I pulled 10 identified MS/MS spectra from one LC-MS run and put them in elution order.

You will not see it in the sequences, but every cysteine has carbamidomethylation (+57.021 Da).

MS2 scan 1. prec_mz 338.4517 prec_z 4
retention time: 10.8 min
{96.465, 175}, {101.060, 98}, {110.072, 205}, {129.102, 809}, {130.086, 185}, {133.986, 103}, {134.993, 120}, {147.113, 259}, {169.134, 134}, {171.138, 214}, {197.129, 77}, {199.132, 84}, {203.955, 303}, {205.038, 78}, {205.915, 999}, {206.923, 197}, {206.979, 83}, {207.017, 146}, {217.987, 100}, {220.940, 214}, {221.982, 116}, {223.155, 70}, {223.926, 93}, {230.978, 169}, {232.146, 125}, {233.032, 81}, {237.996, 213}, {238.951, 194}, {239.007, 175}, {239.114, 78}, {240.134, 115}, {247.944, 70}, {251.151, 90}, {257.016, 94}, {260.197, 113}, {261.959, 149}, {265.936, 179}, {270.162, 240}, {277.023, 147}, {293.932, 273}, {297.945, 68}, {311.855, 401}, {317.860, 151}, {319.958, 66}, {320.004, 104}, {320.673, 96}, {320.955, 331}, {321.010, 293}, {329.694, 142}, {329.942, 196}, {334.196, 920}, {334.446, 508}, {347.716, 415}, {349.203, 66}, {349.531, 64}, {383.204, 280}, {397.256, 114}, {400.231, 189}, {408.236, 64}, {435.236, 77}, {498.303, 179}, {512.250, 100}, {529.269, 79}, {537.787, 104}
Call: KRDEKPVTHIK (secure, 99%)
Labelled peaks: Imm-H at 110.072, y1-H2O at 129.102, y1-NH3 at 130.086, y1 at 147.113, y3++ at 199.132, y6+++ at 232.146, y2 at 260.197, y8+++ at 317.860, b5-NH3++ at 320.673, prec-NH3++++ at 334.196, prec-NH3++++ isotope at 334.446, y6++ at 347.716, b3-NH3 at 383.204, y3 at 397.256, b3 at 400.231, y10+++ at 408.236, internal PVTH at 435.236, y4 at 498.303, b4-NH3 at 512.250, b4 at 529.269, b9-NH3++ at 537.787

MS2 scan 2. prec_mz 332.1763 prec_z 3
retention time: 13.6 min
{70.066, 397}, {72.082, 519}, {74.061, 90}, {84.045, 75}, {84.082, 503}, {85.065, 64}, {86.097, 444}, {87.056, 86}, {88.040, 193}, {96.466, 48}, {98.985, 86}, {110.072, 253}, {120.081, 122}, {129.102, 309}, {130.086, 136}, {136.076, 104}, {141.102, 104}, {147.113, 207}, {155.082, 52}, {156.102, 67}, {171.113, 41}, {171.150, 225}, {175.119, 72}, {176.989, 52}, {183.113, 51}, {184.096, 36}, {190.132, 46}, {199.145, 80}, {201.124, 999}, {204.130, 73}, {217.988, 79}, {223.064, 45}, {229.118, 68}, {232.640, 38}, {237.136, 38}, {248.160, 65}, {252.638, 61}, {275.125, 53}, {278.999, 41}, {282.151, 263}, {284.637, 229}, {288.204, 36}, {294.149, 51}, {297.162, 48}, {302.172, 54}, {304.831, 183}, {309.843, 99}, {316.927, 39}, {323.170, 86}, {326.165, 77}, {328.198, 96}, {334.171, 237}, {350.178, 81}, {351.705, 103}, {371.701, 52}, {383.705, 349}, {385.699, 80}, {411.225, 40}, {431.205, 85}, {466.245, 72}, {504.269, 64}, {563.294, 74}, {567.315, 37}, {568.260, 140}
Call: DIVVHHM(+15.99)K (secure, 99%)
Labelled peaks: Imm-V at 72.082, y1++ at 74.061, Imm-K-NH3 at 84.082, Imm-L/I at 86.097, a1 at 88.040, Imm-H at 110.072, y1-H2O at 129.102, y1-NH3 at 130.086, y1 at 147.113, internal VV-CO at 171.150, internal VV at 199.145, a2 at 201.124, b2 at 229.118, internal VH at 237.136, y4-CH4SO++ at 252.638, internal HH at 275.125, y4++ at 284.637, y2 at 294.149, y5-CH4SO++ at 302.172, y5++ at 334.171, y6-CH4SO++ at 351.705, y6++ at 383.705, y3 at 431.205, y4-CH4SO at 504.269, y4 at 568.260

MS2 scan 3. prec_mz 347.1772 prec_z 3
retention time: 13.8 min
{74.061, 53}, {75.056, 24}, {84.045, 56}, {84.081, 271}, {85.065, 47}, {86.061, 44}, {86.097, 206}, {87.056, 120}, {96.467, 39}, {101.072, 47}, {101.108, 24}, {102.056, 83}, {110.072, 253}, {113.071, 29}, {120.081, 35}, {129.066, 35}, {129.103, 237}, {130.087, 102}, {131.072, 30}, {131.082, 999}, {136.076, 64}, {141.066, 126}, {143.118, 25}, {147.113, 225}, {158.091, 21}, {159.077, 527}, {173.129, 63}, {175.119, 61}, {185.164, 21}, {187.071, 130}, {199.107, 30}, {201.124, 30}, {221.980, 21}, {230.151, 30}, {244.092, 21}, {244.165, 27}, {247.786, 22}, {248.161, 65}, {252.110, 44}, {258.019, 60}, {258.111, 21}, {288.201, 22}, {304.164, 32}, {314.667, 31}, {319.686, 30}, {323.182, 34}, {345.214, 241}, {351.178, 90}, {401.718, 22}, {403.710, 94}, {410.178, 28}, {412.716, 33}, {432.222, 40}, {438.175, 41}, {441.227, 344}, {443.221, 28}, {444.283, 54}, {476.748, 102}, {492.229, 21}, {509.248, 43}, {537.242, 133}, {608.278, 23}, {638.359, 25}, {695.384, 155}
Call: SAGEGGHVPTK (secure, 99%)
Labelled peaks: y1++ at 74.061, Imm-E-H2O at 84.045, Imm-K-NH3 at 84.081, internal AG-CO at 101.072, Imm-K at 101.108, Imm-E at 102.056, Imm-H at 110.072, internal AG at 129.066, y1-H2O at 129.103, y1-NH3 at 130.087, a2 at 131.082, b2-H2O at 141.066, y1 at 147.113, b2 at 159.077, internal GE at 187.071, internal PT at 199.107, y2-H2O at 230.151, internal GEG at 244.092, y2 at 248.161, internal GGH at 252.110, internal AGE at 258.111, y6++ at 319.686, y3 at 345.214, internal GGHV at 351.178, y8-H2O++ at 403.710, y8++ at 412.716, y9-H2O++ at 432.222, y9++ at 441.227, y4 at 444.283, y10++ at 476.748, y6 at 638.359, y7 at 695.384

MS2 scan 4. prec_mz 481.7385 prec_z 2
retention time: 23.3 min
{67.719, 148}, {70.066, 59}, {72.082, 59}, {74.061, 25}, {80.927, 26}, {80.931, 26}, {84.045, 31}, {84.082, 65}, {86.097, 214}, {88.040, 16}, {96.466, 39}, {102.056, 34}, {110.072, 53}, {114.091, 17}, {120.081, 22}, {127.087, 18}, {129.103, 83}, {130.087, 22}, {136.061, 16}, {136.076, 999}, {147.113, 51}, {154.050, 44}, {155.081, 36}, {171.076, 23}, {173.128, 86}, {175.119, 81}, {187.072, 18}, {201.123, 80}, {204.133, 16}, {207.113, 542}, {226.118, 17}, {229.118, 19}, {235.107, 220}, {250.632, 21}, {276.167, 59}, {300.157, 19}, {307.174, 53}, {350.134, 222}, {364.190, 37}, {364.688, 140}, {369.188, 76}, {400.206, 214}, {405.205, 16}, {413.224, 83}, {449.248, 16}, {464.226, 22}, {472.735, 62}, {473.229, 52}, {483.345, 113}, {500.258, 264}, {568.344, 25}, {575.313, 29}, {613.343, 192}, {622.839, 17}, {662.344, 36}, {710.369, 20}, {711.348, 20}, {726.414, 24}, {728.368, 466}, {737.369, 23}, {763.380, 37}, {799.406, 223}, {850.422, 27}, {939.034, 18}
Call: YADLSHTR (secure, 99%)
Labelled peaks: Imm-T at 74.061, Imm-L/I at 86.097, Imm-D at 88.040, Imm-H at 110.072, Imm-Y at 136.076, internal LS-CO at 173.128, y1 at 175.119, internal AD at 187.072, internal LS at 201.123, a2 at 207.113, internal DL at 229.118, b2 at 235.107, y4++ at 250.632, y2 at 276.167, internal ADL at 300.157, y5++ at 307.174, b3 at 350.134, y6++ at 364.688, y7++ at 400.206, y3 at 413.224, prec-H2O++ at 472.735, prec-NH3++ at 473.229, y4 at 500.258, y5 at 613.343, y6-NH3 at 711.348, y6 at 728.368, y7 at 799.406

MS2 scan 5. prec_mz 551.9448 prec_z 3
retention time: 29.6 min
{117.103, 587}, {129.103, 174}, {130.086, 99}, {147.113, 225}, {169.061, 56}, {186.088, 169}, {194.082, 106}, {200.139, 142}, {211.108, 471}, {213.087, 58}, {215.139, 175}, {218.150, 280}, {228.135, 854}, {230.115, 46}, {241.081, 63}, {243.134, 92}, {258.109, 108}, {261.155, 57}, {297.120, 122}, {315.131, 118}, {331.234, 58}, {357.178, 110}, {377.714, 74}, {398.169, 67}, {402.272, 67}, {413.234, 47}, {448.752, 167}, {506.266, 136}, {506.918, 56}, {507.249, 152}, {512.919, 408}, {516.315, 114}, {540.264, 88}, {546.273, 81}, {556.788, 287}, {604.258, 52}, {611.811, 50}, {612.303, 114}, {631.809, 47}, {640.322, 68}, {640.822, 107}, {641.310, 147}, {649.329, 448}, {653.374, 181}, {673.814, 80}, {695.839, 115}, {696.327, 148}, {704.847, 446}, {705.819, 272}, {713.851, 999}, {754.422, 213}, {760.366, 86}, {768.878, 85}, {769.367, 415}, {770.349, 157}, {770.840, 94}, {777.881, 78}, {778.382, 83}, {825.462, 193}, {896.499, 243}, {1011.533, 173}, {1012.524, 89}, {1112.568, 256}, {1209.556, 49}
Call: VQEGQTDAATHNALAK (secure, 99%)
Labelled peaks: y1-H2O at 129.103, y1-NH3 at 130.086, y1 at 147.113, internal GQ at 186.088, a2 at 200.139, b2-NH3 at 211.108, y2 at 218.150, b2 at 228.135, internal QT at 230.115, internal QE at 258.109, internal QEG-H2O at 297.120, internal QEG at 315.131, y3 at 331.234, b3 at 357.178, y7++ at 377.714, y4 at 402.272, y8++ at 413.234, y9++ at 448.752, y10++ at 506.266, y5 at 516.315, prec-NH3+++ at 546.273, y11++ at 556.788, y12-H2O++ at 611.811, y12-NH3++ at 612.303, y13-H2O++ at 640.322, y13-NH3++ at 640.822, y13++ at 649.329, y6 at 653.374, y14-H2O++ at 704.847, y14++ at 713.851, y7 at 754.422, y15-H2O++ at 768.878, y15-NH3++ at 769.367, y15++ at 777.881, y15++ isotope at 778.382, y8 at 825.462, y9 at 896.499, y10 at 1011.533, y11 at 1112.568

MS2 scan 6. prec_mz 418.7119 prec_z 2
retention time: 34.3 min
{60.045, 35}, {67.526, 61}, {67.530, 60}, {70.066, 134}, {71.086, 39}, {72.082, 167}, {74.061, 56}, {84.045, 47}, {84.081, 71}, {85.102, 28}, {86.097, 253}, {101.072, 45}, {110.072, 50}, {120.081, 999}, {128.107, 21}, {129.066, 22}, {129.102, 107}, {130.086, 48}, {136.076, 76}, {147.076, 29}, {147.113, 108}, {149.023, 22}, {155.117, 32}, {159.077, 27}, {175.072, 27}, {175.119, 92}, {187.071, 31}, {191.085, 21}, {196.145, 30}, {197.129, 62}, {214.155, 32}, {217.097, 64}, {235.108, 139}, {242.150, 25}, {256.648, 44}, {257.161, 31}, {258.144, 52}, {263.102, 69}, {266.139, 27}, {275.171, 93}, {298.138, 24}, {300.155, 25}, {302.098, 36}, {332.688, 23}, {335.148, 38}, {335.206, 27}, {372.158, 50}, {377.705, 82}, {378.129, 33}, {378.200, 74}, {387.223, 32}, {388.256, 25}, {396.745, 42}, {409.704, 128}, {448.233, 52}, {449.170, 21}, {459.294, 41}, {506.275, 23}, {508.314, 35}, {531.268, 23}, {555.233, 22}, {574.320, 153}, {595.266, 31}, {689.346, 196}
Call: FDDAIQK (secure, 99%)
Labelled peaks: Imm-Q-NH3 at 84.045, Imm-K-NH3 at 84.081, Imm-L/I at 86.097, Imm-Q at 101.072, Imm-F at 120.081, y1-H2O at 129.102, y1-NH3 at 130.086, y1 at 147.113, internal DA-CO at 159.077, internal DA at 187.071, internal IQ-CO at 214.155, a2 at 235.108, internal IQ at 242.150, y2-H2O at 257.161, y2-NH3 at 258.144, b2 at 263.102, y2 at 275.171, internal DAI at 300.155, internal DDA at 302.098, b3 at 378.129, y3 at 388.256, prec-H2O++ at 409.704, b4 at 449.170, y4 at 459.294, y5 at 574.320, y6 at 689.346

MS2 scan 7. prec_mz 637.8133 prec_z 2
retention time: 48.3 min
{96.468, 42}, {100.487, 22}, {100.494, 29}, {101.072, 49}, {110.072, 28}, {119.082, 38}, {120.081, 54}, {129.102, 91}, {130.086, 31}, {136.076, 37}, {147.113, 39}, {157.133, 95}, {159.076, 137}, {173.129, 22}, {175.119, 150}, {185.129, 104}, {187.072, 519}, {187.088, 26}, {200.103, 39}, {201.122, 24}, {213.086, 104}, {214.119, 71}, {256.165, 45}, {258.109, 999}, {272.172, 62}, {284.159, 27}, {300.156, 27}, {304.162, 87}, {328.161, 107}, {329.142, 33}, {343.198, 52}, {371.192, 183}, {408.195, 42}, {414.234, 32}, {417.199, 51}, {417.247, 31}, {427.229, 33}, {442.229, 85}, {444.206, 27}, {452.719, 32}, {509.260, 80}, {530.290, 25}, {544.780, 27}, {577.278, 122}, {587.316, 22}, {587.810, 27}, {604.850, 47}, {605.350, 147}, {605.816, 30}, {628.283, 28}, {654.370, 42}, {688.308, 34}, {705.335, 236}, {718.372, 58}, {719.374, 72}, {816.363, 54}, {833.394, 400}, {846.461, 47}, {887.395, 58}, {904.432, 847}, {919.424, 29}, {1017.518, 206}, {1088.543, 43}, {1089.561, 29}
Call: DAALAQQCLER (secure, 99%)
Labelled peaks: Imm-Q at 101.072, internal AL-CO at 157.133, a2 at 159.076, y1 at 175.119, internal AL at 185.129, b2 at 187.072, internal AQ at 200.103, internal AAL at 256.165, b3 at 258.109, y2 at 304.162, internal AQQ at 328.161, a4 at 343.198, b4 at 371.192, y6-H2O++ at 408.195, a5 at 414.234, y6++ at 417.199, y3 at 417.247, b5 at 442.229, y7-NH3++ at 444.206, y7++ at 452.719, y8++ at 509.260, y9++ at 544.780, y4 at 577.278, y5-NH3 at 688.308, y5 at 705.335, y6-NH3 at 816.363, y6 at 833.394, y7-NH3 at 887.395, y7 at 904.432, y8 at 1017.518, y9 at 1088.543

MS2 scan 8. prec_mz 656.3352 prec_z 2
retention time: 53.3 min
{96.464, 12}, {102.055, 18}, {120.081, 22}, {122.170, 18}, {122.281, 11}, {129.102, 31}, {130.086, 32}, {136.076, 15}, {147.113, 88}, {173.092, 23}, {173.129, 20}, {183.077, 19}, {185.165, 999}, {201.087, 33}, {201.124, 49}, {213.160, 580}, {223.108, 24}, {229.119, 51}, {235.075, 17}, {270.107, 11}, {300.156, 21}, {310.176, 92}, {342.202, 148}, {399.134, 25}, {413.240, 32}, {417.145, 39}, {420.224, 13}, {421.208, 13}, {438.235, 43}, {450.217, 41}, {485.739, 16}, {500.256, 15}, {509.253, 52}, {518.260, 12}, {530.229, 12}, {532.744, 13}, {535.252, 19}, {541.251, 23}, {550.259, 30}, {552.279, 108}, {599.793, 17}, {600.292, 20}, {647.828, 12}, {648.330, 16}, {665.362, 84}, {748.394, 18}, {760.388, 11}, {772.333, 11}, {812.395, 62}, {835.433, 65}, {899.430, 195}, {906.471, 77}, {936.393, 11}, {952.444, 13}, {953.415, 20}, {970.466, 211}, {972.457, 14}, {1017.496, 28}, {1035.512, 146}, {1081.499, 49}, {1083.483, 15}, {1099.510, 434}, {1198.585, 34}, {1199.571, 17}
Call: LVEASM(+15.99)LNQYK (secure, 99%)
Labelled peaks: Imm-E at 102.055, y1-H2O at 129.102, y1-NH3 at 130.086, Imm-Y at 136.076, y1 at 147.113, internal EA-CO at 173.092, internal EA-H2O at 183.077, a2 at 185.165, internal EA at 201.087, internal VE-CO at 201.124, b2 at 213.160, internal VE at 229.119, internal SM(+15.99) at 235.075, internal VEA at 300.156, y2 at 310.176, b3 at 342.202, b4 at 413.240, y3-H2O at 420.224, y3-NH3 at 421.208, y3 at 438.235, y7++ at 450.217, y8++ at 485.739, y9-CH4SO++ at 518.260, y4-NH3 at 535.252, y9-H2O++ at 541.251, y9++ at 550.259, y4 at 552.279, y10++ at 599.793, y10++ isotope at 600.292, y5-NH3 at 648.330, y5 at 665.362, y6-CH4SO at 748.394, b7 at 760.388, y6 at 812.395, y7-CH4SO at 835.433, y7 at 899.430, y8-CH4SO at 906.471, y8 at 970.466, y9-CH4SO at 1035.512, y9-H2O at 1081.499, y9 at 1099.510, y10 at 1198.585

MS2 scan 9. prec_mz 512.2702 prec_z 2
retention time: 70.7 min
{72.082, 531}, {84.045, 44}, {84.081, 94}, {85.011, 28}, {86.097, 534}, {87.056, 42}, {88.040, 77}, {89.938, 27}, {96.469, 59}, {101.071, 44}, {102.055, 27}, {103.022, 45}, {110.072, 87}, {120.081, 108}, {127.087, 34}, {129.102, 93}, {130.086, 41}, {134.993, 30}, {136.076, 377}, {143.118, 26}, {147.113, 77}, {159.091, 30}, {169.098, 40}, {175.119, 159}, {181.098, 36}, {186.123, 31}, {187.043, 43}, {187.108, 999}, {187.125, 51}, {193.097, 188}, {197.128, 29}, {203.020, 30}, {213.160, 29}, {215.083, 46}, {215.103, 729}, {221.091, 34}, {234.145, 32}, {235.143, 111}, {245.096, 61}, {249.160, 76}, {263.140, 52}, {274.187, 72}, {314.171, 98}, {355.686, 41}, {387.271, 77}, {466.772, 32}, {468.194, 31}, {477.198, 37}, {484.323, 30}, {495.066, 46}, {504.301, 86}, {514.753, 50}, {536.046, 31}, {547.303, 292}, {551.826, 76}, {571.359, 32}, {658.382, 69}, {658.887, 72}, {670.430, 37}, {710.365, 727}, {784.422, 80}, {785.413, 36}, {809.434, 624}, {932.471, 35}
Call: DVVYCLVR (secure, 99%)
Labelled peaks: Imm-V at 72.082, Imm-L/I at 86.097, a1 at 88.040, Imm-Y at 136.076, y1 at 175.119, a2 at 187.108, internal LV at 213.160, b2 at 215.103, internal VY-CO at 235.143, internal VY at 263.140, y2 at 274.187, b3 at 314.171, y5++ at 355.686, y3 at 387.271, y4 at 547.303, y5 at 710.365, y6 at 809.434

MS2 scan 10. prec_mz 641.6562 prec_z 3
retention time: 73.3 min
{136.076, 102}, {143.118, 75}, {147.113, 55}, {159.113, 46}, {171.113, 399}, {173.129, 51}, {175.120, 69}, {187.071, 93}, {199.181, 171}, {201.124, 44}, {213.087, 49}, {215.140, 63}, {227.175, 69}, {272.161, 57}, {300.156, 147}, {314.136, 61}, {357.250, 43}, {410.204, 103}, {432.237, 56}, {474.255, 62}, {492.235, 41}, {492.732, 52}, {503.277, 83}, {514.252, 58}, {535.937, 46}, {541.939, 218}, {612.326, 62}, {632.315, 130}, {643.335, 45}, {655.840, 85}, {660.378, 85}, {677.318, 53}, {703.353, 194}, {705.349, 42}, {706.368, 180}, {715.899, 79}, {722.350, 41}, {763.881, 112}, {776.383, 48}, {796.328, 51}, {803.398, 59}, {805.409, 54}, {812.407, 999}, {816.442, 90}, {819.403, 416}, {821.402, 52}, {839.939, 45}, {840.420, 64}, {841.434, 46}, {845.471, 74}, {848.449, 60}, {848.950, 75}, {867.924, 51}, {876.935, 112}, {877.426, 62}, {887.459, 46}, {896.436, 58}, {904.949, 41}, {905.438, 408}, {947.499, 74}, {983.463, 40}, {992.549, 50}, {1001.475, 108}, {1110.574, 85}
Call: LGEPDTSLYKPSLESMR (secure, 99%)
Labelled peaks: Imm-Y at 136.076, a2 at 143.118, b2 at 171.113, internal SL-CO at 173.129, y1 at 175.120, internal GE at 187.071, internal SL at 201.124, internal PD at 213.087, a3 at 272.161, b3 at 300.156, internal PDT at 314.136, y7++ at 410.204, y8++ at 474.255, internal PDTSL at 514.252, y14+++ at 541.939, y10++ at 612.326, y11++ at 655.840, internal PDTSLY at 677.318, y12++ at 706.368, y6 at 722.350, y13++ at 763.881, y14-H2O++ at 803.398, y14++ at 812.407, y7 at 819.403, y15-H2O++ at 867.924, y15++ at 876.935, y16-H2O++ at 896.436, y16++ at 905.438, y8 at 947.499

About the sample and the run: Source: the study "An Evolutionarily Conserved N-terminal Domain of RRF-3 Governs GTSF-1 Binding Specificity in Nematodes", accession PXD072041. Organisms in this study: Caenorhabditis briggsae and Pristionchus pacificus. Sample conditions: material: whole animals (gravid adults); genotype: wild type; treatment: IgG control (rabbit IgG); time: adult; extract: immunoprecipitation. The enzyme used for digestion was trypsin. These are HCD spectra acquired on Q Exactive Plus.